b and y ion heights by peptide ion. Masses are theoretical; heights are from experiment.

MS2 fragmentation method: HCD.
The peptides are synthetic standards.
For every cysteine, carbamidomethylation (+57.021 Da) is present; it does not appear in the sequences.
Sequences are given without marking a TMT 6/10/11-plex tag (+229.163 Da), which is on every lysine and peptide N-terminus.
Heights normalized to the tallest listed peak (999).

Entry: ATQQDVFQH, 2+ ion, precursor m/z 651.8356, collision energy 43
156.077[460] [y1]
301.207[120] [b1]
402.255[140] [b2]
431.204[10] [y3]
530.314[190] [b3]
658.372[100] [b4]
773.399[999] [b5]
872.468[140] [b6]
1019.536[40] [b7]

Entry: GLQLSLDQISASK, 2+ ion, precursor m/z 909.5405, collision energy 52
287.192[999] [b1]
376.276[100] [y1]
400.276[529] [b2]
463.308[70] [y2]
528.334[470] [b3]
534.345[20] [y3]
621.377[30] [y4]
641.418[80] [b4]
728.450[60] [b5]
956.561[40] [b7]

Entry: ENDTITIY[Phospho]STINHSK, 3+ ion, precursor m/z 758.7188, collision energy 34
300.687[460] [y3^2]
357.708[450] [y4^2]
359.213[110] [b1]
376.276[500] [y1]
414.250[180] [y5^2]
463.308[999] [y2]
464.774[150] [y6^2]
473.256[50] [b2]
508.290[120] [y7^2]
588.283[330] [b3]
600.367[599] [y3]
629.805[130] [y8^2]
686.347[100] [y9^2]
689.330[310] [b4]
714.410[819] [y4]
736.871[170] [y10^2]
802.414[579] [b5]
827.494[140] [y5]
843.937[90] [y12^2]
903.462[470] [b6]
928.541[90] [y6]
1015.573[110] [y7]
1016.546[280] [b7]
1258.603[50] [y8]

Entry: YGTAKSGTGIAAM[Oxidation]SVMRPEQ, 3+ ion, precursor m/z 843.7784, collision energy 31
147.076[170] [y1]
373.172[489] [y3]
393.234[393] [b1]
450.255[74] [b2]
490.302[308] [b5^2]
529.273[85] [y4]
533.818[234] [b6^2]
551.303[106] [b3]
562.329[149] [b7^2]
612.853[319] [b8^2]
622.340[64] [b4]
641.364[584] [b9^2]
660.313[128] [y5]
697.906[882] [b10^2]
733.424[999] [b11^2]
759.382[223] [y6]
768.943[606] [b12^2]
842.461[138] [b13^2]
846.414[287] [y7]
885.977[128] [b14^2]
935.511[117] [b15^2]
993.449[96] [y8]
1064.486[128] [y9]
1069.051[117] [y19^2]
1135.523[149] [y10]

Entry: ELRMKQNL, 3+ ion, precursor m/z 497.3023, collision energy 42
132.102[269] [y1]
246.145[64] [y2]
314.703[258] [b3^2]
359.213[999] [b1]
431.755[43] [y5^2]
472.297[376] [b2]
509.805[290] [y6^2]
558.852[247] [b5^2]
566.347[569] [y7^2]
622.881[54] [b6^2]
628.398[75] [b3]
731.461[140] [y4]
759.438[236] [b4]
862.502[97] [y5]

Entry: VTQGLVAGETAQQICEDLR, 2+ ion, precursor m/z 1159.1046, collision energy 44
175.119[460] [y1]
288.203[999] [y2]
329.239[549] [b1]
403.230[70] [y3]
430.286[270] [b2]
532.273[20] [y4]
558.345[250] [b3]
615.366[529] [b4]
692.303[50] [y5]
728.450[370] [b5]
805.387[40] [y6]
827.519[180] [b6]
898.556[110] [b7]
933.446[30] [y7]
955.577[50] [b8]
1061.504[20] [y8]
1084.620[50] [b9]
1132.542[40] [y9]
1185.668[20] [b10]
1233.589[40] [y10]
1384.763[10] [b12]
1419.653[20] [y12]
1490.690[30] [y13]
1589.759[10] [y14]
1759.864[10] [y16]

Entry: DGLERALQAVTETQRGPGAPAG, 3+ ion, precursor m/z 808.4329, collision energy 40
147.076[50] [y2]
244.129[999] [y3]
315.166[70] [y4]
345.197[390] [b1]
400.727[250] [b5^2]
402.219[150] [b2]
436.245[40] [b6^2]
469.241[100] [y6]
492.787[80] [b7^2]
515.303[330] [b3]
526.262[90] [y7]
556.817[280] [b8^2]
592.335[290] [b9^2]
641.869[240] [b10^2]
644.345[230] [b4]
682.363[60] [y8]
692.393[160] [b11^2]
756.915[260] [b12^2]
800.446[40] [b5]
807.438[120] [b13^2]
810.422[80] [y9]
871.468[90] [b14^2]
890.477[80] [y18^2]
911.469[180] [y10]
949.518[40] [b15^2]
984.568[40] [b7]
1040.051[220] [y21^2]
1141.560[200] [y12]
1183.663[40] [b9]
1240.628[120] [y13]
1311.665[100] [y14]
1439.724[60] [y15]
1552.808[50] [y16]
1623.845[40] [y17]

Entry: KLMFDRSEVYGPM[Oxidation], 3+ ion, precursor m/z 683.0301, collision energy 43
166.053[596] [y1]
263.106[999] [y2]
294.218[333] [b1^2]
320.127[303] [y3]
350.760[272] [b2^2]
416.280[222] [b3^2]
489.814[121] [b4^2]
547.328[636] [b5^2]
587.428[232] [b1]
625.378[111] [b6^2]
668.894[101] [b7^2]
700.512[91] [b2]
733.416[646] [b8^2]
782.950[141] [b9^2]
831.553[71] [b3]
864.481[91] [b10^2]
892.992[121] [b11^2]
1093.648[172] [b5]